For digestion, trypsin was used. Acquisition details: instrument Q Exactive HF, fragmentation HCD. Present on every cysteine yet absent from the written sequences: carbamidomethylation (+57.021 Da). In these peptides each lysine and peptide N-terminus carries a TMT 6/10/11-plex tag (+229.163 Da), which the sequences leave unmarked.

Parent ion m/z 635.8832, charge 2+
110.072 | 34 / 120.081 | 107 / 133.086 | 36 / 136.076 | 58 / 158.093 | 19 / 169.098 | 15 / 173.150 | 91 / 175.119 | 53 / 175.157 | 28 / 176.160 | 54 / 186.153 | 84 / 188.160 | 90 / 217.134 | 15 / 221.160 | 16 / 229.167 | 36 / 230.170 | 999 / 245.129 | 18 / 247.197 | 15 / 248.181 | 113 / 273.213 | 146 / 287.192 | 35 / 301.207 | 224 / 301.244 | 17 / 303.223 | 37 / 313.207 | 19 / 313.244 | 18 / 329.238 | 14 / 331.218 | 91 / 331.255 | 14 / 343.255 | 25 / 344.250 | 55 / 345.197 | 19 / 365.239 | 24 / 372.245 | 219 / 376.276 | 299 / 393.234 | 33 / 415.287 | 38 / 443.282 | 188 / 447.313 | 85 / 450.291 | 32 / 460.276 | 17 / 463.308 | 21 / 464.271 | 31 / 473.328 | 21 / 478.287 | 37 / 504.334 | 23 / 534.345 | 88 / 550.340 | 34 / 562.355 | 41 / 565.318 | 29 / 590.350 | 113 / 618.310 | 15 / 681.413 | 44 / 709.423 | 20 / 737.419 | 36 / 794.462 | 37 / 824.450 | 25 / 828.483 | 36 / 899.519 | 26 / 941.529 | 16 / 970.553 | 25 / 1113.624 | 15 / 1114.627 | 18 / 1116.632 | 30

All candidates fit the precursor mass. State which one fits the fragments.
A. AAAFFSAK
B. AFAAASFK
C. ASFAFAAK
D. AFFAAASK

Option A: AAAFFSAK. How many b and y ions does each candidate match? 13 for A, 5 for B, 5 for C and 6 for D.

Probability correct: 99%
Fragment annotation:
m/z 230.170: cleaved tag
m/z 376.276: y1+
m/z 301.207: b1+
m/z 372.245: b2+
m/z 443.282: b3+
m/z 273.213: a1+
m/z 590.350: b4+
m/z 120.081: Imm-F
m/z 534.345: y3+
m/z 447.313: y2+
m/z 344.250: a2+
m/z 681.413: y4+
m/z 562.355: a4+
m/z 415.287: a3+
m/z 737.419: b5+
m/z 828.483: y5+
m/z 899.519: y6+
m/z 970.553: y7+
m/z 824.450: b6+
m/z 709.423: a5+